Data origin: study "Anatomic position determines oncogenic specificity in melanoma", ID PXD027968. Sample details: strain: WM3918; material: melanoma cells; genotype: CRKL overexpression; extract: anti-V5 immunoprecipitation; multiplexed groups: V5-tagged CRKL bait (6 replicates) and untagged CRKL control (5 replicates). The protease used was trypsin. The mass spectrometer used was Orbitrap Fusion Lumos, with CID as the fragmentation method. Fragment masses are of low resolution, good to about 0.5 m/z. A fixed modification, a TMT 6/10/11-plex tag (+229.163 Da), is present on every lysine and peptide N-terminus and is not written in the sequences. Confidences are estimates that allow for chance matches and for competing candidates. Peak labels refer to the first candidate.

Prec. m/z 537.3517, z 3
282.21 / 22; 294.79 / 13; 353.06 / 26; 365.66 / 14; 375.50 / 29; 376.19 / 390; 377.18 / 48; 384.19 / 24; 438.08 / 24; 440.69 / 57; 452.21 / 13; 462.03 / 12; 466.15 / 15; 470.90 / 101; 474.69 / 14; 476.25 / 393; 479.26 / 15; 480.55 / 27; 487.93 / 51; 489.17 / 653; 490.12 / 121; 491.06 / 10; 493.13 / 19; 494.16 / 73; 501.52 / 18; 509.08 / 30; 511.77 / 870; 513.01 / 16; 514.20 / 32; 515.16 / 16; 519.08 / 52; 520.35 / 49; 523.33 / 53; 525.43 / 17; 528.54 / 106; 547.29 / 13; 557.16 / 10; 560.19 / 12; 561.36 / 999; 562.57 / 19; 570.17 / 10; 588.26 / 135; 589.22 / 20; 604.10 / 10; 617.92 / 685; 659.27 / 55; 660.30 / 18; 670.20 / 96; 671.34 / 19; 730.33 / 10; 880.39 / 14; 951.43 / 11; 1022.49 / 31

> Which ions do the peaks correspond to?
y1	376.19
y2	489.17
y3	588.26
y4	659.27
y5	730.33
y7++	470.90
b4	670.20
b5++	384.19
b6	880.39
b6++	440.69
b7	951.43
b7++	476.25
b8	1022.49
b8++	511.77
b9++	561.36
b10++	617.92
y1 M+1	377.18
y2 M+1	490.12
y3 M+1	589.22
y4 M+1	660.30
b4 M+1	671.34

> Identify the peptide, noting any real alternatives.
QAQIPLAAVIK
ID confidence: 0.99
Not ruled out: none

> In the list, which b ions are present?
b4, b5, b6, b7, b8, b9 and b10.

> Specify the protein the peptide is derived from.
Protein transport protein Sec24D (SEC24D, O94855), residues 328 to 338.

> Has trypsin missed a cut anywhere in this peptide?
No missed cleavages.

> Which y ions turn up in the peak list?
y1, y2, y3, y4, y5 and y7.